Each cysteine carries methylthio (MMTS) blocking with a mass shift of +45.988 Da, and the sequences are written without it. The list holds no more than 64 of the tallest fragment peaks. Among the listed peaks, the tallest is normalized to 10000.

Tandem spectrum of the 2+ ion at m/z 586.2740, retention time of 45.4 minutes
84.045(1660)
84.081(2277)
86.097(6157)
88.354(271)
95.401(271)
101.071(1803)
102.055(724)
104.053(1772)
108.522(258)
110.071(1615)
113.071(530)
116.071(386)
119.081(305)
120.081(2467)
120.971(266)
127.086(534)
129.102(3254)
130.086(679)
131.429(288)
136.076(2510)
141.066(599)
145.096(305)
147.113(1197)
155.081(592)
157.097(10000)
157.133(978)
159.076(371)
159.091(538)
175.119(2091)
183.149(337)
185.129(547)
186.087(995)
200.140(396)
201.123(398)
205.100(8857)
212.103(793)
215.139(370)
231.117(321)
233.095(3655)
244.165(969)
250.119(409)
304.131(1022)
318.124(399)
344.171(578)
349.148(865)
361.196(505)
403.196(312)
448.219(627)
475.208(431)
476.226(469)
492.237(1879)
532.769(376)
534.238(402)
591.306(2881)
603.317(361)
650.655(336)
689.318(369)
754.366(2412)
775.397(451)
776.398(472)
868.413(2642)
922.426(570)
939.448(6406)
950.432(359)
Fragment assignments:
  175.119 y1
  361.196 y2
  492.237 y3
  591.306 y4
  754.366 y5
  868.413 y6
  939.448 y7
  233.095 b2
  304.131 b3
  344.171 y2-NH3
  475.208 y3-NH3
  922.426 y7-NH3
  205.100 a2
  186.087 int. AN
  231.117 int. VM
  318.124 int. MW
  349.148 int. ANY
  448.219 int. ANYV
  104.053 immonium M
  136.076 immonium Y
  159.091 immonium W
Candidate: TMANYVMWR
Assignment confidence: 99%
Could also be: none in contention
Mods: none; Calculated monoisotopic mass: 1170.5314 Da; Intensity explained: 48%; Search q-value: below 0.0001; Residues the ladder does not order: T1-M2

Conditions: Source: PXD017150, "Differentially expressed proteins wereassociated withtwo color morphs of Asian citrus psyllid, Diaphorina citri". Organism of origin: Diaphorina citri. The protease here was trypsin. The instrument in this experiment was Q Exactive.